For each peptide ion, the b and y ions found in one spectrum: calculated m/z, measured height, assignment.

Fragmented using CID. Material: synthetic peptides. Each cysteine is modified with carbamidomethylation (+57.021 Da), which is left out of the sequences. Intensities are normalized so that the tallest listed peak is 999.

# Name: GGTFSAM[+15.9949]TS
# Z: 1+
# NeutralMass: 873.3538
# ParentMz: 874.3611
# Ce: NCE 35
mz        rel_int   assignment
=============================
354.133   222       y3
425.170   111       y4
512.202   259       y5
521.235   296       b6
659.271   407       y6
668.271   999       b7
760.318   148       y7
769.319   999       b8
817.340   74        y8
//

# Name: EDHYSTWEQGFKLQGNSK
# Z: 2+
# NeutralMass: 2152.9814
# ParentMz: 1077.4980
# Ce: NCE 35
mz        rel_int   assignment
=============================
382.136   40        b3
405.209   80        y4
533.268   50        y5
545.199   60        b4
632.231   40        b5
646.352   120       y6
733.279   40        b6
774.447   110       y7
805.402   10        y14(2+)
875.397   30        b14(2+)
886.934   90        y15(2+)
903.908   10        b15(2+)
919.358   70        b7
921.515   60        y8
955.463   999       y16(2+)
960.929   60        b16(2+)
978.537   200       y9
1004.445  170       b17(2+)
1012.977  210       y17(2+)
1048.401  130       b8
1106.595  130       y10
1176.459  100       b9
1233.481  30        b10
1235.638  190       y11
1380.549  90        b11
1421.717  150       y12
1508.644  60        b12
1522.765  90        y13
1609.797  230       y14
1621.728  30        b13
1749.787  70        b14
1772.860  50        y15
//

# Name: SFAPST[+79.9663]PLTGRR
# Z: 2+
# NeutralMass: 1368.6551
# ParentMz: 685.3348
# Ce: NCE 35
mz        rel_int   assignment
=============================
235.108   40        b2
306.145   40        b3
331.220   30        y2
350.217   130       y6(2+)
388.242   50        y3
403.198   50        b4
440.724   40        y7(2+)
484.240   579       y8(2+)
489.289   110       y4
490.230   20        b5
532.766   559       y9(2+)
568.285   310       y10(2+)
598.279   30        b11(2+)
602.373   80        y5
641.819   60        y11(2+)
671.244   30        b6
699.426   999       y6
880.440   30        y7
881.380   10        b8
967.472   40        y8
982.428   20        b9
1064.525  60        y9
1135.562  10        y10
1195.551  30        b11
//

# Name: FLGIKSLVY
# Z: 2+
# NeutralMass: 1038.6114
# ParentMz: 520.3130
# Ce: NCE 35
mz        rel_int   assignment
=============================
182.081   370       y1
261.160   350       b2
281.150   110       y2
318.181   50        b3
380.242   110       b7(2+)
390.237   10        y7(2+)
394.234   30        y3
429.776   270       b8(2+)
431.265   130       b4
446.779   30        y8(2+)
481.266   60        y4
559.360   20        b5
609.361   210       y5
722.445   40        y6
759.476   150       b7
779.466   999       y7
858.545   959       b8
892.550   20        y8
//

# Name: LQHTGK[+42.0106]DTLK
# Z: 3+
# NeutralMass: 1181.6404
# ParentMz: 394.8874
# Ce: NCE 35
mz        rel_int   assignment
=============================
130.602   70        y2(2+)
147.113   589       y1
181.126   30        y3(2+)
190.108   40        b3(2+)
238.639   60        y4(2+)
240.632   110       b4(2+)
242.150   250       b2
260.197   420       y2
269.143   40        b5(2+)
323.692   120       y5(2+)
352.203   190       y6(2+)
354.195   180       b6(2+)
361.245   699       y3
379.209   290       b3
402.727   280       y7(2+)
411.709   529       b7(2+)
462.233   639       b8(2+)
471.256   989       y8(2+)
476.271   749       y4
480.257   100       b4
518.775   659       b9(2+)
535.285   999       y9(2+)
537.278   60        b5
646.377   130       y5
703.398   220       y6
707.383   60        b6
804.446   140       y7
822.410   20        b7
923.458   90        b8
//

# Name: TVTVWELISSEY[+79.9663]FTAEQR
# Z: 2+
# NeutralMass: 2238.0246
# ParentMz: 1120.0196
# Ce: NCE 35
mz        rel_int   assignment
=============================
432.220   270       y3
503.257   210       y4
587.319   30        b5
604.305   220       y5
705.800   20        y11(2+)
716.361   70        b6
751.373   360       y6
826.864   40        y13(2+)
829.445   80        b7
919.904   100       y14(2+)
942.529   170       b8
969.438   90        y15(2+)
994.403   260       y7
1019.962  130       y16(2+)
1029.562  170       b9
1069.496  90        y17(2+)
1210.478  529       y9
1245.636  20        b11
1297.510  999       y10
1410.594  200       y11
1488.666  150       b12
1523.678  190       y12
1635.734  130       b13
1652.720  50        y13
1736.782  120       b14
1807.819  120       b15
1838.800  30        y14
1936.862  70        b16
1937.868  20        y15
//

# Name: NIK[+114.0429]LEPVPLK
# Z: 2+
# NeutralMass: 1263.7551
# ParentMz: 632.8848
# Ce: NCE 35
mz        rel_int   assignment
=============================
228.134   100       b2
260.197   30        y2
341.710   10        y6(2+)
356.703   130       b5(2+)
357.250   739       y3
456.318   20        y4
470.272   410       b3
503.290   20        b8(2+)
519.321   999       y8(2+)
553.371   490       y5
575.863   589       y9(2+)
583.356   180       b4
682.413   410       y6
712.399   210       b5
795.497   769       y7
908.520   559       b7
1005.573  10        b8
1037.635  460       y8
1118.657  70        b9
//

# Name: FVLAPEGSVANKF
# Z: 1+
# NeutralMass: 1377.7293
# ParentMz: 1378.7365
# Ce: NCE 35
mz        rel_int   assignment
=============================
479.261   30        y4
528.318   50        b5
578.330   40        y5
665.362   40        y6
714.382   30        b7
722.383   230       y7
801.414   70        b8
851.426   10        y8
900.483   140       b9
948.479   999       y9
971.520   120       b10
1019.516  340       y10
1085.563  80        b11
1132.600  300       y11
1213.658  150       b12
1231.668  50        y12
//

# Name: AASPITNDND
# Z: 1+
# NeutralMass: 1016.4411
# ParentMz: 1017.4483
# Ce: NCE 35
mz        rel_int   assignment
=============================
363.115   10        y3
440.250   40        b5
477.158   10        y4
541.298   130       b6
578.205   350       y5
655.341   80        b7
691.289   10        y6
770.368   210       b8
788.342   999       y7
875.374   669       y8
884.411   160       b9
946.411   50        y9
//

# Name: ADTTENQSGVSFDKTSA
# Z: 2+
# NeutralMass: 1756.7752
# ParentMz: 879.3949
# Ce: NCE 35
mz        rel_int   assignment
=============================
406.230   44        y4
499.743   44        y10(2+)
518.209   29        b5
521.257   264       y5
620.794   29        y12(2+)
632.252   59        b6
668.325   264       y6
685.315   15        y13(2+)
735.839   44        y14(2+)
740.831   44        b14(2+)
755.357   955       y7
760.311   220       b7
786.363   558       y15(2+)
791.355   573       b15(2+)
834.871   999       b16(2+)
843.876   294       y16(2+)
847.343   676       b8
854.425   264       y8
904.364   44        b9
911.447   206       y9
998.479   382       y10
1003.433  367       b10
1090.465  176       b11
1126.537  118       y11
1237.533  59        b12
1240.580  206       y12
1352.560  73        b13
1369.623  59        y13
1470.671  44        y14
1480.655  103       b14
1571.718  15        y15
//

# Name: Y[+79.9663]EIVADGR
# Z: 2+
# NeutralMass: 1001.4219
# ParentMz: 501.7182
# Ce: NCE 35
mz        rel_int   assignment
=============================
175.119   30        y1
232.140   120       y2
347.167   280       y3
373.080   430       b2
418.204   999       y4
486.164   619       b3
517.273   789       y5
585.232   639       b4
630.357   360       y6
656.269   190       b5
759.400   20        y7
771.296   120       b6
828.318   10        b7
//

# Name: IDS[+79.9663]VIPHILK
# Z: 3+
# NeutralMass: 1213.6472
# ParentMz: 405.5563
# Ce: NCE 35
mz        rel_int   assignment
=============================
130.602   20        y2(2+)
147.113   20        y1
229.118   160       b2
255.674   20        y4(2+)
260.197   30        y2
304.200   290       y5(2+)
360.742   130       y6(2+)
373.281   999       y3
396.117   130       b3
421.694   30        b7(2+)
478.236   40        b8(2+)
493.775   250       y8(2+)
495.185   80        b4
510.340   80        y4
534.778   20        b9(2+)
551.289   460       y9(2+)
607.393   420       y5
608.269   210       b5
720.477   60        y6
//

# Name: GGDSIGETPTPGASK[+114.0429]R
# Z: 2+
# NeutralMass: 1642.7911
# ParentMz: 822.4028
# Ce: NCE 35
mz        rel_int   assignment
=============================
417.257   30        y2
430.193   40        b5
464.254   20        y8(2+)
487.215   20        b6
504.289   80        y3
514.778   40        y9(2+)
575.326   20        y4
607.810   60        y11(2+)
616.257   80        b7
632.347   30        y5
664.352   90        y12(2+)
707.868   120       y13(2+)
717.305   180       b8
729.400   689       y6
765.381   90        y14(2+)
830.448   20        y7
915.405   150       b10
927.501   999       y8
1028.548  400       y9
1140.517  40        b13
1157.591  70        y10
1214.612  310       y11
1227.549  10        b14
1469.687  30        b15
//